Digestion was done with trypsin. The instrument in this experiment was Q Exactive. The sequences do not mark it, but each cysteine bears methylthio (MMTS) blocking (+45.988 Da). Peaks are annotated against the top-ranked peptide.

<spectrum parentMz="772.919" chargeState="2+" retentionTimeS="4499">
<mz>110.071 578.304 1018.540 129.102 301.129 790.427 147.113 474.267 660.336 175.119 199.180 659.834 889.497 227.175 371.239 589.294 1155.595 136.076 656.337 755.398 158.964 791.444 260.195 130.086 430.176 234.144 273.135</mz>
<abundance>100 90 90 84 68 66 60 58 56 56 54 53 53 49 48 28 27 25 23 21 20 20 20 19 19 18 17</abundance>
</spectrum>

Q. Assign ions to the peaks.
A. [(147.113, "y(1) +K"), (260.195, "y(2) +L"), (790.427, "y(7)"), (889.497, "y(8) +V"), (1018.540, "y(9) +E"), (1155.595, "y(10) +H"), (578.304, "y(10)²⁺"), (659.834, "y(11)²⁺ +Y"), (227.175, "b(2) +IL"), (656.337, "b(5) +YHE"), (755.398, "b(6) +V"), (129.102, "y(1)-H2O"), (130.086, "y(1)-NH3"), (199.180, "a(2)"), (273.135, "int(YH-CO)"), (301.129, "int(YH)"), (110.071, "imm(H)"), (136.076, "imm(Y)"), (660.336, "y(11)²⁺ iso1")]

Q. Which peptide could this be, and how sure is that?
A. ILYHEVAQETTLK, probability 0.99